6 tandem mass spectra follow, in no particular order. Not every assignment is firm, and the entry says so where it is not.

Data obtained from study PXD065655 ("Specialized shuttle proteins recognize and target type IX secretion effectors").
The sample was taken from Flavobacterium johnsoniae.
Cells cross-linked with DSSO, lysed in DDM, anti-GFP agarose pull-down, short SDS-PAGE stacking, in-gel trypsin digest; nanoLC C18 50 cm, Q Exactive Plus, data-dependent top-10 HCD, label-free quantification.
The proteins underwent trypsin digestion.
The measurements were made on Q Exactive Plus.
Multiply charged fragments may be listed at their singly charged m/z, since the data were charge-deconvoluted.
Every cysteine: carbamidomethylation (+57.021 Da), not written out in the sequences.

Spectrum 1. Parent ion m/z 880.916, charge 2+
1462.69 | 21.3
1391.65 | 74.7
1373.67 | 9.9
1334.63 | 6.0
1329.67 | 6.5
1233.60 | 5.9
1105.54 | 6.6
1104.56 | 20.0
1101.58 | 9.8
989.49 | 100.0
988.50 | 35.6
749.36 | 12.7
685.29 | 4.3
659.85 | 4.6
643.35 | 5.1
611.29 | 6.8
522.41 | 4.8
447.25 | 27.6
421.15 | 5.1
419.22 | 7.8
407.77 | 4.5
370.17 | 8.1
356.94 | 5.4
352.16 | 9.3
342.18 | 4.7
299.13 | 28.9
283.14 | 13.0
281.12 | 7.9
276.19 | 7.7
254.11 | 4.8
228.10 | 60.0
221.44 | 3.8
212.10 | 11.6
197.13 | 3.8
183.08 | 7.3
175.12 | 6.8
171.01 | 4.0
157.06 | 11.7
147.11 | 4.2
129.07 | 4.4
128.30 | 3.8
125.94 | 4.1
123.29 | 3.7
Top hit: unassigned

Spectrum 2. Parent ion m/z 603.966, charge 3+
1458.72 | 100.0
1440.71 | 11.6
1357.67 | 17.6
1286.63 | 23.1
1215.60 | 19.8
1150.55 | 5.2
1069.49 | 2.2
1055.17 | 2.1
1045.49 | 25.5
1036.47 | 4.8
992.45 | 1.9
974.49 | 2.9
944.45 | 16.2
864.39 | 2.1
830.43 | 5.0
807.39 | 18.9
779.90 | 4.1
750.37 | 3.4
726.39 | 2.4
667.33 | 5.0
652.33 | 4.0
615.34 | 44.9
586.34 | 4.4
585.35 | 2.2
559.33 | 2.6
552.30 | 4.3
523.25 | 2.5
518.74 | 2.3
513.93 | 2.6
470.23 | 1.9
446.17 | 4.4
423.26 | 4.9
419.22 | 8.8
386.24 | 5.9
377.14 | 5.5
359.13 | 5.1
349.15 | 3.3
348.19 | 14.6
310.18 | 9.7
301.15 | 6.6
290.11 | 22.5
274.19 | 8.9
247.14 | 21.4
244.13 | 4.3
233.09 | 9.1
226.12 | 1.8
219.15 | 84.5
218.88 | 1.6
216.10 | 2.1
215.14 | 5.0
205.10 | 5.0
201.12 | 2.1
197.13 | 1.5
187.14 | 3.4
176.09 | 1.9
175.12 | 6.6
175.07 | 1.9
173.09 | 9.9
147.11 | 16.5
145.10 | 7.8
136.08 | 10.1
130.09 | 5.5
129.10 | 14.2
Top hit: no reliable match

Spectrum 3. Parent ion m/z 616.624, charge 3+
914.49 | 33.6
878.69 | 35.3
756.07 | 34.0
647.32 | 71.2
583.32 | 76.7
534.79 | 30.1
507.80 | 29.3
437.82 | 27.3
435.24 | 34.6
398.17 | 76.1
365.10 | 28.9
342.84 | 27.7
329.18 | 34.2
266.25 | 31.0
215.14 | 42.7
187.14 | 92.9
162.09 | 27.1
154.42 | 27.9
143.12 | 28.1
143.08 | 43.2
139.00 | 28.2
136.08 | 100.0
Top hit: NTLYPANDPTNPDLM(ox)R - possible
Annotated peaks:
914.49 | 33.6 (none)
878.69 | 35.3 (none)
756.07 | 34.0 (none)
647.32 | 71.2 (y5)
583.32 | 76.7 (y5-CH4SO)
534.79 | 30.1 (none)
507.80 | 29.3 (none)
437.82 | 27.3 (none)
435.24 | 34.6 (y3)
398.17 | 76.1 (internal-PAND)
365.10 | 28.9 (none)
342.84 | 27.7 (none)
329.18 | 34.2 (b3)
266.25 | 31.0 (none)
215.14 | 42.7 (none)
187.14 | 92.9 (none)
162.09 | 27.1 (none)
154.42 | 27.9 (none)
143.12 | 28.1 (none)
143.08 | 43.2 (none)
139.00 | 28.2 (none)
136.08 | 100.0 (Imm-Y)

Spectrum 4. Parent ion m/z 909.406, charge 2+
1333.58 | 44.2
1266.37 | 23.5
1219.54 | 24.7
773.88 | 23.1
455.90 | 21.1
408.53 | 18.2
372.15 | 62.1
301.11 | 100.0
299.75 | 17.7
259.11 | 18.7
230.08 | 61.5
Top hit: NDAAINNYTTM(ox)ESMVK - possible; or NDAAINNYTTMESM(ox)VK - possible
Protein: Dipeptidyl-peptidase (Fjoh_0416, A5FMW8)
Annotated peaks for the leading candidate:
1333.58 | 44.2 (y11)
1266.37 | 23.5 (none)
1219.54 | 24.7 (y10)
773.88 | 23.1 (none)
455.90 | 21.1 (none)
408.53 | 18.2 (none)
372.15 | 62.1 (b4)
301.11 | 100.0 (b3)
299.75 | 17.7 (none)
259.11 | 18.7 (none)
230.08 | 61.5 (b2)

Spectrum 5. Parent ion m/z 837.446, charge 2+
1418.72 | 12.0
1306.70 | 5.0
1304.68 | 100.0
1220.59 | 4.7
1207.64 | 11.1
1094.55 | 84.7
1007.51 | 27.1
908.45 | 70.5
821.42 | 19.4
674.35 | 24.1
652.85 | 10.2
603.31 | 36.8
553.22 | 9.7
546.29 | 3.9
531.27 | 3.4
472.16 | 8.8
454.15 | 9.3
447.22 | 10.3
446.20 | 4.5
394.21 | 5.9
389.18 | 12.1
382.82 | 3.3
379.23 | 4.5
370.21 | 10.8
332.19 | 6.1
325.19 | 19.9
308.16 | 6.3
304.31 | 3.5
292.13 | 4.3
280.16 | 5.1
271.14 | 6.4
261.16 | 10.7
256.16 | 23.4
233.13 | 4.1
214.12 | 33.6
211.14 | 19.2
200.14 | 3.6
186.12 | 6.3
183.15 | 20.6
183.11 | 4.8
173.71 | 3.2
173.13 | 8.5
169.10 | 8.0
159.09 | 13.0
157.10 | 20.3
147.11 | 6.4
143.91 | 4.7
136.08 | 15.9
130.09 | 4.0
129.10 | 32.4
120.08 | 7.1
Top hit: GVVNPISVSFAGVDANK - confident
Matched intensity: 80%
Annotated peaks:
1418.72 | 12.0 (y14)
1306.70 | 5.0 (none)
1304.68 | 100.0 (y13)
1220.59 | 4.7 (none)
1207.64 | 11.1 (y12)
1094.55 | 84.7 (y11)
1007.51 | 27.1 (y10)
908.45 | 70.5 (y9)
821.42 | 19.4 (y8)
674.35 | 24.1 (y7)
652.85 | 10.2 (y13^2)
603.31 | 36.8 (y6)
553.22 | 9.7 (none)
546.29 | 3.9 (y5)
531.27 | 3.4 (none)
472.16 | 8.8 (none)
454.15 | 9.3 (none)
447.22 | 10.3 (y4)
446.20 | 4.5 (none)
394.21 | 5.9 (none)
389.18 | 12.1 (none)
382.82 | 3.3 (none)
379.23 | 4.5 (none)
370.21 | 10.8 (b4)
332.19 | 6.1 (y3)
325.19 | 19.9 (internal-NPI)
308.16 | 6.3 (none)
304.31 | 3.5 (none)
292.13 | 4.3 (none)
280.16 | 5.1 (none)
271.14 | 6.4 (none)
261.16 | 10.7 (y2)
256.16 | 23.4 (b3)
233.13 | 4.1 (none)
214.12 | 33.6 (internal-VN)
211.14 | 19.2 (internal-PI)
200.14 | 3.6 (none)
186.12 | 6.3 (internal-VN-CO)
183.15 | 20.6 (internal-PI-CO)
183.11 | 4.8 (none)
173.71 | 3.2 (none)
173.13 | 8.5 (none)
169.10 | 8.0 (none)
159.09 | 13.0 (none)
157.10 | 20.3 (b2)
147.11 | 6.4 (y1)
143.91 | 4.7 (none)
136.08 | 15.9 (none)
130.09 | 4.0 (y1-NH3)
129.10 | 32.4 (a2)
120.08 | 7.1 (Imm-F)

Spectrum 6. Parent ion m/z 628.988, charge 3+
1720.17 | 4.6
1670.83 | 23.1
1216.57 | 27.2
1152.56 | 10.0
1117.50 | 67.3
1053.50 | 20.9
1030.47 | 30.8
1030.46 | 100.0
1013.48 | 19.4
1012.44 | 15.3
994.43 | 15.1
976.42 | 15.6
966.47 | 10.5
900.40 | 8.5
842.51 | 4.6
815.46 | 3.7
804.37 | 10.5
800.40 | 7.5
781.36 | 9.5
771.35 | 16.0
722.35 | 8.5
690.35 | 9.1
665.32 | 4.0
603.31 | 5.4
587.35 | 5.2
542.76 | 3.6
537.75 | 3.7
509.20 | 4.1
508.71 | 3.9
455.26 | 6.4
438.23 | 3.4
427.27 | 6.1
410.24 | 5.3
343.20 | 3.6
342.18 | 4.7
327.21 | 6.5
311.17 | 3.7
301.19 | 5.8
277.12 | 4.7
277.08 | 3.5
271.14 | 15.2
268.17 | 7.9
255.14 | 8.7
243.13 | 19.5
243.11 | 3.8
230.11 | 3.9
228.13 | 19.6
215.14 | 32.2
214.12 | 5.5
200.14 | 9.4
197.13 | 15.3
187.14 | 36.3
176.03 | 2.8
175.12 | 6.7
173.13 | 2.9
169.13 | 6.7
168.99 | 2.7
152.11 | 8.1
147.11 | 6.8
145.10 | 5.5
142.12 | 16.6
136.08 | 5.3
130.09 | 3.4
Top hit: LTAGVNIVSPEHGQTSM(ox)K - confident
Matched intensity: 62%
Protein: adenosine deaminase (SAMN05444388_10483, A0A1M5M8I1)
Annotated peaks:
1720.17 | 4.6 (none)
1670.83 | 23.1 (y16)
1216.57 | 27.2 (y11)
1152.56 | 10.0 (y11-CH4SO)
1117.50 | 67.3 (y10)
1053.50 | 20.9 (y10-CH4SO)
1030.47 | 30.8 (none)
1030.46 | 100.0 (y9)
1013.48 | 19.4 (none)
1012.44 | 15.3 (y9-H2O)
994.43 | 15.1 (none)
976.42 | 15.6 (none)
966.47 | 10.5 (y9-CH4SO)
900.40 | 8.5 (none)
842.51 | 4.6 (none)
815.46 | 3.7 (none)
804.37 | 10.5 (y7)
800.40 | 7.5 (y15^2)
781.36 | 9.5 (none)
771.35 | 16.0 (none)
722.35 | 8.5 (y13^2)
690.35 | 9.1 (y13-CH4SO^2)
665.32 | 4.0 (y12^2)
603.31 | 5.4 (y6-CH4SO)
587.35 | 5.2 (none)
542.76 | 3.6 (none)
537.75 | 3.7 (none)
509.20 | 4.1 (none)
508.71 | 3.9 (none)
455.26 | 6.4 (none)
438.23 | 3.4 (none)
427.27 | 6.1 (none)
410.24 | 5.3 (none)
343.20 | 3.6 (b4)
342.18 | 4.7 (internal-AGVN)
327.21 | 6.5 (internal-VNI)
311.17 | 3.7 (none)
301.19 | 5.8 (none)
277.12 | 4.7 (none)
277.08 | 3.5 (none)
271.14 | 15.2 (none)
268.17 | 7.9 (b3-H2O)
255.14 | 8.7 (none)
243.13 | 19.5 (none)
243.11 | 3.8 (none)
230.11 | 3.9 (internal-QT)
228.13 | 19.6 (internal-NI)
215.14 | 32.2 (b2)
214.12 | 5.5 (internal-VN)
200.14 | 9.4 (internal-NI-CO)
197.13 | 15.3 (b2-H2O)
187.14 | 36.3 (a2)
176.03 | 2.8 (none)
175.12 | 6.7 (none)
173.13 | 2.9 (none)
169.13 | 6.7 (none)
168.99 | 2.7 (none)
152.11 | 8.1 (none)
147.11 | 6.8 (y1)
145.10 | 5.5 (none)
142.12 | 16.6 (none)
136.08 | 5.3 (none)
130.09 | 3.4 (y1-NH3)